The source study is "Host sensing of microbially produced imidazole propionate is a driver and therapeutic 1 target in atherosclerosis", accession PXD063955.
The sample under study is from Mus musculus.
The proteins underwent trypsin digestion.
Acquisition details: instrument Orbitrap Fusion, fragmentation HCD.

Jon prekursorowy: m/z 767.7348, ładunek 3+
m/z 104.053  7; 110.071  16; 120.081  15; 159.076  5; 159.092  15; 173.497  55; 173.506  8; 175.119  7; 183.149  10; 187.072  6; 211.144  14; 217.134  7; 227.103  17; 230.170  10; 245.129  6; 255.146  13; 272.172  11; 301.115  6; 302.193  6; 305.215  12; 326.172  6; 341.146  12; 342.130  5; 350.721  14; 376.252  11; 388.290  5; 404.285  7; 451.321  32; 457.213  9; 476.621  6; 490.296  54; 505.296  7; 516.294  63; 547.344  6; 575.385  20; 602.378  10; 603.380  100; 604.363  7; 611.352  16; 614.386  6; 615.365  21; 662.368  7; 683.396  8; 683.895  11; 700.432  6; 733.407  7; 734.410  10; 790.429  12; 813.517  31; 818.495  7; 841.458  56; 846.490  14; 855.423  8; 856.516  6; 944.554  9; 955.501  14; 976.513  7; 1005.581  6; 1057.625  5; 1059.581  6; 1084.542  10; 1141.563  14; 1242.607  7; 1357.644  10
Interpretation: [TMTpro]-ANIPIMDTGENPEVPFPR
Confidence: secure, 99%
Mods: a TMTpro tag on the N-terminus | Chemical formula: C96[13C]7H162N24[15N]2O31S | Calculated mass: 2300.1796 Da | Precursor error: +1.3 ppm | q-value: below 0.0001 | Protein's organism: Mus musculus | Observed mass: 2300.183 Da
Matched peaks:
m/z 104.053  7 <Imm-M>; 110.071  16 <?>; 120.081  15 <Imm-F>; 159.076  5 <int(TG)>; 159.092  15 <?>; 173.497  55 <?>; 173.506  8 <?>; 175.119  7 <y1>; 183.149  10 <int(IP-CO)>; 187.072  6 <int(GE)>; 211.144  14 <int(IP)>; 217.134  7 <int(PF-CO)>; 227.103  17 <int(PE)>; 230.170  10 <?>; 245.129  6 <int(PF)>; 255.146  13 <y2-NH3>; 272.172  11 <y2>; 301.115  6 <int(GEN)>; 302.193  6 <?>; 305.215  12 <intact tag>; 326.172  6 <int(PEV)>; 341.146  12 <int(ENP)>; 342.130  5 <?>; 350.721  14 <?>; 376.252  11 <b1>; 388.290  5 <?>; 404.285  7 <?>; 451.321  32 <?>; 457.213  9 <int(PIMD)>; 476.621  6 <?>; 490.296  54 <b2>; 505.296  7 <?>; 516.294  63 <y4>; 547.344  6 <?>; 575.385  20 <a3>; 602.378  10 <?>; 603.380  100 <b3>; 604.363  7 <?>; 611.352  16 <?>; 614.386  6 <?>; 615.365  21 <y5>; 662.368  7 <?>; 683.396  8 <?>; 683.895  11 <?>; 700.432  6 <b4>; 733.407  7 <?>; 734.410  10 <?>; 790.429  12 <?>; 813.517  31 <b5>; 818.495  7 <?>; 841.458  56 <y7>; 846.490  14 <?>; 855.423  8 <?>; 856.516  6 <?>; 944.554  9 <b6>; 955.501  14 <y8>; 976.513  7 <?>; 1005.581  6 <?>; 1057.625  5 <?>; 1059.581  6 <b7>; 1084.542  10 <y9>; 1141.563  14 <y10>; 1242.607  7 <y11>; 1357.644  10 <y12>
Another precursor seems to contribute: [TMTpro]-EAVELPLTHFELYK[TMTpro], charge 3, m/z 766.44; its peaks: y1 = 451.32, b2 = 505.30, b3 = 604.36, y2 = 614.39, b4 = 733.41, b5 = 846.49, y4 = 856.52